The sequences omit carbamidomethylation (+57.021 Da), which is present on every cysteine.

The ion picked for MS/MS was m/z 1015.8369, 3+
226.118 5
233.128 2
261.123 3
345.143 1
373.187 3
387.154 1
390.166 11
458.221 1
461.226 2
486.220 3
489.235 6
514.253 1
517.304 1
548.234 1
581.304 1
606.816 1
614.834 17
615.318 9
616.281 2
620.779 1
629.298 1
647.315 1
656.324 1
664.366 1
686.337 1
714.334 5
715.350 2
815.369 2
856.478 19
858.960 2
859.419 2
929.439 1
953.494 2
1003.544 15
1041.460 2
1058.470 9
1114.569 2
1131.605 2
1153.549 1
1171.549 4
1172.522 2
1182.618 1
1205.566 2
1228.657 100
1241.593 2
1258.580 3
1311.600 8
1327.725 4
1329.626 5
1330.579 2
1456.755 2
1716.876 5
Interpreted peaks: y4+ = 517.304, y7+ +PIE = 856.478, y8+ +F = 1003.544, y9+ +Q = 1131.605, y10+ +P = 1228.657, y10++ = 614.834, y11+ +V = 1327.725, y11++ = 664.366, y12+ +E = 1456.755, y14+ +PY = 1716.876, y14++ = 858.960, b4+ = 387.154, b5+ +V = 486.220, b7+ +EV = 714.334, b8+ +T = 815.369, b9+ +N = 929.439, b10+ +E = 1058.470, b11+ +I = 1171.549, b12+ +S = 1258.580, b13+ +A = 1329.626, y9-NH3+ = 1114.569, b11-H2O+ = 1153.549, b13-H2O+ = 1311.600, a7+ = 686.337, internal PQ = 226.118, internal PY-CO = 233.128, internal PY = 261.123, internal TNE = 345.143, internal PQF = 373.187, internal PYE = 390.166, internal PYEV = 489.235
Top candidate: AEADVEVTNEISAPYEVPQFPIEQIEK (99%)
Intensity explained: 86%; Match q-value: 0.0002; Precursor neutral mass: 3044.489 Da; Residues whose order the peaks leave open: A1-D4, E6-V7, P14-Y15, P21-E23, Q24-K27

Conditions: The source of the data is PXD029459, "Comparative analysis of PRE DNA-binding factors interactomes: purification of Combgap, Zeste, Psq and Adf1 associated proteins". organism=Drosophila melanogaster. The digestion used trypsin. Acquisition instrument: Orbitrap Fusion Lumos.